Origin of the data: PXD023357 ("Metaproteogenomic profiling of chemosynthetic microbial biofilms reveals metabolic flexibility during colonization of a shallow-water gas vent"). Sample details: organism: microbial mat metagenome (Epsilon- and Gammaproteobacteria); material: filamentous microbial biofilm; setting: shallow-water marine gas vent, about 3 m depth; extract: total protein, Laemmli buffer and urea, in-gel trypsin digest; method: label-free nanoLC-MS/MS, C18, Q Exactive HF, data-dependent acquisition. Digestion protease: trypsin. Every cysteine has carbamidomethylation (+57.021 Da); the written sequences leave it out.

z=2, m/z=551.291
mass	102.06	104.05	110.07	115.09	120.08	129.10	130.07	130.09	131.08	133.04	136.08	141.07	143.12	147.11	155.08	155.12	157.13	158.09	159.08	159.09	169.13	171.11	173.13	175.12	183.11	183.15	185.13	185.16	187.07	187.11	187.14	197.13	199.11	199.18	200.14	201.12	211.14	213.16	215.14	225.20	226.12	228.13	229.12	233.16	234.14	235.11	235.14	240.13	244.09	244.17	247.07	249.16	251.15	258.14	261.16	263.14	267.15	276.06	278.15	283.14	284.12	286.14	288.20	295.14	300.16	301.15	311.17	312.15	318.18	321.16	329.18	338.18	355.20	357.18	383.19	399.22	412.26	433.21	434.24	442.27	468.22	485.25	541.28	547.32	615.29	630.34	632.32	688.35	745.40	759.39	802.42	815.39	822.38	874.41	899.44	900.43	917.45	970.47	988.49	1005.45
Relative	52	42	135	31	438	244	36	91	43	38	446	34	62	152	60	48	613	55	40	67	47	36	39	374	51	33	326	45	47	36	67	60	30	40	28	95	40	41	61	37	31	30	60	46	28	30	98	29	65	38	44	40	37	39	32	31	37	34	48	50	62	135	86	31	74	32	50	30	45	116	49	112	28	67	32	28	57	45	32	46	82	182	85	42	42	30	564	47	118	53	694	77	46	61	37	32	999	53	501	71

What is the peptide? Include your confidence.
1) LADGLFFYR (0.99)

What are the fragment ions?
917.45 y7 | 802.42 y6 | 157.13 a2 | 632.32 y4 | 988.49 y8 | 136.08 immonium Y | 120.08 immonium F | 175.12 y1 | 185.13 b2 | 485.25 y3 | 286.14 internal-DGL | 745.40 y5 | 321.16 y2-NH3 | 338.18 y2 | 468.22 y3-NH3 | 300.16 b3 | 357.18 b4 | 244.09 internal-ADG | 143.12 internal-GL-CO | 158.09 y1-NH3 | 970.47 y8-H2O | 329.18 a4 | 187.07 internal-AD | 233.16 internal-LF-CO | 433.21 internal-DGLF | 318.18 internal-GLF | 615.29 y4-NH3 | 159.08 internal-AD-CO | 899.44 y7-H2O | 267.15 internal-FF-CO | 171.11 internal-GL | 900.43 y7-NH3 | 261.16 internal-LF | 295.14 internal-FF